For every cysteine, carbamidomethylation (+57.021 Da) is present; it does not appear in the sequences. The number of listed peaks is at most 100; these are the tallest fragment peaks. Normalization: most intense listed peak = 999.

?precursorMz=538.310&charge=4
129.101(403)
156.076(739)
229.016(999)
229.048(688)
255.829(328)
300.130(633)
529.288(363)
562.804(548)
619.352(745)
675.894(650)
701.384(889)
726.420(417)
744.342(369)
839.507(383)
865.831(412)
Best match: KTAVETAVLLLRIDDIVSGH, probability 90%
Modifications: none; Formula: C95H164N26O30; Calculated monoisotopic mass: 2149.2107 Da; Share of listed intensity explained: 53%; Backbone bonds with an ion: 7 of 19; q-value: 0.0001; From protein: T-complex protein 1 subunit gamma (CCT3, P49368); Organism: Homo sapiens; Neutral mass: 2149.211 Da
Fragment ions:
156.076  y_1
300.130  y_3
529.288  b_5
562.804  y_10²⁺
619.352  y_11²⁺
675.894  y_12²⁺
701.384  b_7

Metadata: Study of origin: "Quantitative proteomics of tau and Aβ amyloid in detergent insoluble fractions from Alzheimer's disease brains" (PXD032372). The sample was obtained from Homo sapiens. Enzymatic digestion was performed using Lys-N. Run on Orbitrap Eclipse, fragmented with HCD.